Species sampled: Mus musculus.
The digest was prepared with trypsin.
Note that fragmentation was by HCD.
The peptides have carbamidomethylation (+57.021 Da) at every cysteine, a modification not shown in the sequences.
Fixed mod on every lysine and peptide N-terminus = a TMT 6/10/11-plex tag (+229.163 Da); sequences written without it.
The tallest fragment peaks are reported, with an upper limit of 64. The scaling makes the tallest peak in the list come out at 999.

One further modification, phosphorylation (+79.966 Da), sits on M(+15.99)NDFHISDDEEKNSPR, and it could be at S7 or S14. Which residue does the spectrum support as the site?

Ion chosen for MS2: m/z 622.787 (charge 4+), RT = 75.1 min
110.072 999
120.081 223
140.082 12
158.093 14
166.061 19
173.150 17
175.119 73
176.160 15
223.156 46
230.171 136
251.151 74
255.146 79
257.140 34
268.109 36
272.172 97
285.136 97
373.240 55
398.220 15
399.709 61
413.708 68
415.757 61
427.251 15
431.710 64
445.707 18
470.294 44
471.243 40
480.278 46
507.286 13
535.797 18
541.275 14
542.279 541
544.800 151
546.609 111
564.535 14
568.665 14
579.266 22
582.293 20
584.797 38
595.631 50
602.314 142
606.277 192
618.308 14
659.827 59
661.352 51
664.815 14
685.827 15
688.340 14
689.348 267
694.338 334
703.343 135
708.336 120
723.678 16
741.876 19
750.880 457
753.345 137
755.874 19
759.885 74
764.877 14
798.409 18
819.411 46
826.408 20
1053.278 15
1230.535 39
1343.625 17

The fragment evidence, y5²⁺ at 415.757, y7²⁺ at 544.800 and y8²⁺ at 602.314, agrees with S7 but not with S14. Result: site S7, M(+15.99)NDFHIS(+79.97)DDEEKNSPR.

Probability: 0.99
Interpreted peaks: 110.072 is H immonium, 120.081 is F immonium, 158.093 is y1-NH3, 175.119 is y1, 223.156 is int HI-CO, 230.171 is cleaved tag, 251.151 is int HI, 255.146 is y2-NH3, 257.140 is int FH-CO, 272.172 is y2, 285.136 is int FH, 398.220 is int FHI, 415.757 is y5²⁺, 427.251 is b2-CH4SO, 445.707 is b5²⁺, 480.278 is y6²⁺, 535.797 is y7-H2O²⁺, 542.279 is b3-CH4SO, 544.800 is y7²⁺, 579.266 is y12³⁺, 602.314 is y8²⁺, 606.277 is b3, 659.827 is y9²⁺, 689.348 is b4-CH4SO, 694.338 is y10-H3PO4²⁺, 750.880 is y11-H3PO4²⁺, 753.345 is b4, 819.411 is y12-H3PO4²⁺, 826.408 is b5-CH4SO